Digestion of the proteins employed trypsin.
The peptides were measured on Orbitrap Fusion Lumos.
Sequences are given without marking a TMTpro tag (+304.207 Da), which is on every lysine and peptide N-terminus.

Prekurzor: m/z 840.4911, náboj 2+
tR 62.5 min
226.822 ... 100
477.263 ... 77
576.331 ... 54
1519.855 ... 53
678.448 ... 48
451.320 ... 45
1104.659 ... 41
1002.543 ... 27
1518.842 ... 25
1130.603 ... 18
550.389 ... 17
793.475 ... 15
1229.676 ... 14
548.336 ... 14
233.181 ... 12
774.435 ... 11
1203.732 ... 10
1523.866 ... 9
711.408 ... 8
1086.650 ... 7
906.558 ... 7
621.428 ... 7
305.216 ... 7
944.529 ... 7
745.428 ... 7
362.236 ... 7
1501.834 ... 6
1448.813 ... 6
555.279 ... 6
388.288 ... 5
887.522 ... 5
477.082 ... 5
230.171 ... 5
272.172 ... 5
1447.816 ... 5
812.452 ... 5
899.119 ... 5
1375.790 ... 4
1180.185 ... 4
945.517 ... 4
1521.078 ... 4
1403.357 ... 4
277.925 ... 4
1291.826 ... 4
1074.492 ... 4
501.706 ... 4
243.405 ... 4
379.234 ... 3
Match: GDVPTLDGAVK
Certainty: almost certain, 99%
Competing matches: none in contention
Formula: C62[13C]14H128N14[15N]4O23 | Calculated mass: 1678.9751 Da | Matched intensity: 59% | Measured neutral mass: 1678.968 Da
Assigned peaks: tag ion 305.216; b1 362.236; y1 451.320; b2 477.263; a3 548.336; y2 550.389; internal-PTLDGA 555.279; b3 576.331; y3 621.428; y4 678.448; b5 774.435; y5 793.475; b6 887.522; y6 906.558; b7 1002.543; y8-H2O 1086.650; y8 1104.659; b9 1130.603; y9 1203.732; b10 1229.676